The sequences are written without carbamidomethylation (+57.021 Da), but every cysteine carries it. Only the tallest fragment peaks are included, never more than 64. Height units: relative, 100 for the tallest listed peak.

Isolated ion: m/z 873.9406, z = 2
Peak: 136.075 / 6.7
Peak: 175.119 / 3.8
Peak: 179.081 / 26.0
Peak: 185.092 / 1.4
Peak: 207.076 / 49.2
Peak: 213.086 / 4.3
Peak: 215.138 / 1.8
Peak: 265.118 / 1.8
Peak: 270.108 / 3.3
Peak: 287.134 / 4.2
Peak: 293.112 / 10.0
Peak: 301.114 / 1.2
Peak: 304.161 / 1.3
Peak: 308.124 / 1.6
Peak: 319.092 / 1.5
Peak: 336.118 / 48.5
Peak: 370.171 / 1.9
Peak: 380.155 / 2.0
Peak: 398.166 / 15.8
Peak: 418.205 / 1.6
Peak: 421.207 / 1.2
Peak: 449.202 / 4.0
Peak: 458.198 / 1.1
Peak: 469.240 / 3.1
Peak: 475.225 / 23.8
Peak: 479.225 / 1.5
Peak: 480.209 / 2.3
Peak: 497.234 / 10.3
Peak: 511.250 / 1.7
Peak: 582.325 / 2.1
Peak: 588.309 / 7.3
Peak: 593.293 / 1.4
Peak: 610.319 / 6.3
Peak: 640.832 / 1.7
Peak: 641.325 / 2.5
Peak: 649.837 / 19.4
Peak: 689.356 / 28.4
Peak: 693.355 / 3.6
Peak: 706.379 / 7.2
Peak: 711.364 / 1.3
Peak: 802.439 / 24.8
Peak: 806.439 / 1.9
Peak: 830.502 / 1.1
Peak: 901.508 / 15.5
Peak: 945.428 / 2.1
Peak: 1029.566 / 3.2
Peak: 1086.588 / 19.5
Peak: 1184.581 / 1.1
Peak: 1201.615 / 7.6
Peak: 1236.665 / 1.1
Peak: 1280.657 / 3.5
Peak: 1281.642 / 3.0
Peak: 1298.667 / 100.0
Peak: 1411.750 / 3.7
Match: (carb)-YELPDGQVITIGNER
ID confidence: confident, 99%
Calculated mass: 1745.8584 Da | Precursor mass error: +4.7 ppm | Neutral mass: 1745.867 Da | Order not shown by the fragments: none
Assignments: 175.119 y(1), 304.161 y(2), 418.205 y(3), 475.225 y(4), 588.309 y(5), 689.356 y(6), 802.439 y(7), 901.508 y(8), 1029.566 y(9), 1086.588 y(10), 1201.615 y(11), 1298.667 y(12), 649.837 y(12)++, 1411.750 y(13), 706.379 y(13)++, 207.076 b(1), 336.118 b(2), 449.202 b(3), 945.428 b(8), 287.134 y(2)-NH3, 458.198 y(4)-NH3, 1184.581 y(11)-NH3, 1280.657 y(12)-H2O, 1281.642 y(12)-NH3, 640.832 y(12)-H2O++, 641.325 y(12)-NH3++, 179.081 a(1), 308.124 a(2), 421.207 a(3), 185.092 PD-CO internal, 213.086 PD internal, 215.138 IT internal, 270.108 PDG internal, 301.114 DGQ internal, 398.166 PDGQ internal, 497.234 PDGQV internal, 610.319 PDGQVI internal, 136.075 Y immonium

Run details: In terms of species, the sample is from Homo sapiens. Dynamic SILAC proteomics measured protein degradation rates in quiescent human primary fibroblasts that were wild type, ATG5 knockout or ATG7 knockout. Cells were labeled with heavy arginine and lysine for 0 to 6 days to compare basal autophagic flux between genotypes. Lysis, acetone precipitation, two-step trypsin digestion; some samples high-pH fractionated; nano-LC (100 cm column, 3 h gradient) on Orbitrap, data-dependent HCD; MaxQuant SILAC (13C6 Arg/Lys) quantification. Fragmentation technique: HCD.